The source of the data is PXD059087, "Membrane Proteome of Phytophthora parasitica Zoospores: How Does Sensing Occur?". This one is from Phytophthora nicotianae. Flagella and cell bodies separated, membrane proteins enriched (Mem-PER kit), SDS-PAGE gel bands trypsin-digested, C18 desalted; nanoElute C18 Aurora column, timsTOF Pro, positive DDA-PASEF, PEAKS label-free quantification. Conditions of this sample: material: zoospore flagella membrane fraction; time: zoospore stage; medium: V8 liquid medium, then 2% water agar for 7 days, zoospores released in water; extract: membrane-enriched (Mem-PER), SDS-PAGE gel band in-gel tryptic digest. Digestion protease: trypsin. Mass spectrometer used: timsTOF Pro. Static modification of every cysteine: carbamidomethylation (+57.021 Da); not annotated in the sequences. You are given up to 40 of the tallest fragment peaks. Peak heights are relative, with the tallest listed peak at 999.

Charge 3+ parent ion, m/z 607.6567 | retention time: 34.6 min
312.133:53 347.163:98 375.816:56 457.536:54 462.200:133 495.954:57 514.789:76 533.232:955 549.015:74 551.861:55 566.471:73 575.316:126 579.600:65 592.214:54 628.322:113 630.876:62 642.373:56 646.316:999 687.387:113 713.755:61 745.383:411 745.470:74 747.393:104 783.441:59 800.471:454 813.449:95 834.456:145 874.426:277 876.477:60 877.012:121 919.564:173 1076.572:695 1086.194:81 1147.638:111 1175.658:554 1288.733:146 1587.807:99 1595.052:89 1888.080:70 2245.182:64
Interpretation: FSKPVAGLFEVLADN[+0.9840]GR
Confidence: 90%
Modified residues: deamidation on N15 | Bonds covered: 8 of 16 | Source protein: ATP synthase F1, delta subunit (AM587_10004039, W2HKT2) | Organism: Phytophthora nicotianae | Precursor neutral mass: 1819.948 Da | Residues whose order the peaks leave open: F1-G7, N15-R17
Identified fragments: 347.163: y3+; 462.200: y4+; 533.232: y5+; 646.316: y6+; 687.387: b7+; 745.383: y7+; 783.441: b8-NH3+; 800.471: b8+; 874.426: y8+; 1076.572: b10+; 1175.658: b11+; 1288.733: b12+